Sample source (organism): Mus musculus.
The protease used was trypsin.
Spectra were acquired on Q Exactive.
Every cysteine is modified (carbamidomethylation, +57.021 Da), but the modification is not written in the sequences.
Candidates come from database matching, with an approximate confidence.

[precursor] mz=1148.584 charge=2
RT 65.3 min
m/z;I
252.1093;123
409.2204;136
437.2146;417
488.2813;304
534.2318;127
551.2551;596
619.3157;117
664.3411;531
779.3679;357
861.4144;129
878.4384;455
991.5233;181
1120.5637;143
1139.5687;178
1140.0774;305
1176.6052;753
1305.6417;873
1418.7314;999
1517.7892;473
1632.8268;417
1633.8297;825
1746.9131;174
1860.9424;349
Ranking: unknown
Precursor neutral mass: 2295.153 Da